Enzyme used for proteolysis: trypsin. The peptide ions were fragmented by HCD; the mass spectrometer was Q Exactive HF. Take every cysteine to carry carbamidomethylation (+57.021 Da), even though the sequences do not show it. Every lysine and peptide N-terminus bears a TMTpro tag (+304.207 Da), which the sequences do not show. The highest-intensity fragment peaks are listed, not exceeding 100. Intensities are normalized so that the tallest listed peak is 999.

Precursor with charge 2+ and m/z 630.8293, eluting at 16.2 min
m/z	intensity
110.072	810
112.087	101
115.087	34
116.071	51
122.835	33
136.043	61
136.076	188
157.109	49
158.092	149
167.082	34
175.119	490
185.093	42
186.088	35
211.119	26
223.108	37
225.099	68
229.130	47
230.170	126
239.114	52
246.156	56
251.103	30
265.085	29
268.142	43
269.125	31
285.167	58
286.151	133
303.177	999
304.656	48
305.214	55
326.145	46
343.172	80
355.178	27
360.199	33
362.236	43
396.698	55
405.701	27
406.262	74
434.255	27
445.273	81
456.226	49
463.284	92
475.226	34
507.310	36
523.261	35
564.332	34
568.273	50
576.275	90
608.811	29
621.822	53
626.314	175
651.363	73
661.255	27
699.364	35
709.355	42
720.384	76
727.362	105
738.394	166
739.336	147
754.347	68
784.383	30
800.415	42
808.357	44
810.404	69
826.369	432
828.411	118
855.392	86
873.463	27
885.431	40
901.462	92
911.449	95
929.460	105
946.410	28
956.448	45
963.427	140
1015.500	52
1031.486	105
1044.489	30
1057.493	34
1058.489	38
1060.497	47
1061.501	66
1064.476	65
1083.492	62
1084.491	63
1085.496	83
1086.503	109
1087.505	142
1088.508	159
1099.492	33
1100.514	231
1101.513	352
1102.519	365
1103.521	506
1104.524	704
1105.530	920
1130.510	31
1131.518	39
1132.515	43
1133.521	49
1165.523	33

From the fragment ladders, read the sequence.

Precursor (2+) at m/z 630.8293: neutral mass 1259.644 Da.

The y ions, taken from the C-terminus, build up from water plus a proton (19.018):
y1 175.119: +156.101 = R
y2 246.156: +71.037 = A
y3 360.199: +114.043 = N
y4 523.261: +163.062 = Y
y 754.347: +231.086 = a gap, perhaps A + C(+57.02)
y 855.392: +101.045 = T
Beyond the last y ion, up to the whole peptide (MH+): 405.26 = T with the terminal +304.21

b series, reading in from the N-terminus, initial value a proton (1.007):
b1 406.262: +405.255 = T with the terminal +304.21
b2 507.310: +101.048 = T
b3 564.332: +57.022 = G
b4 651.363: +87.031 = S
b5 738.394: +87.031 = S
b6 901.462: +163.068 = Y
b7 1015.500: +114.038 = N
From the last b ion up to MH+ less water: 227.14 = a gap, perhaps A + R, or L/I + N, or Q + V

Peptide matched to the spectrum: TTGSSYNAR, computed mass 1259.643 Da.

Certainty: 99%
Annotated peaks: {"112.087": "imm(R-NH3)", "136.076": "imm(Y)", "157.109": "y1-H2O", "158.092": "y1-NH3", "175.119": "y1", "229.130": "y2-NH3", "246.156": "y2", "305.214": "whole tag", "343.172": "y3-NH3", "360.199": "y3", "406.262": "b1", "507.310": "b2", "523.261": "y4", "564.332": "b3", "621.822": "parent-H2O(2+)", "651.363": "b4", "720.384": "b5-H2O", "738.394": "b5", "754.347": "y7", "855.392": "y8", "873.463": "a6", "901.462": "b6", "1015.500": "b7"}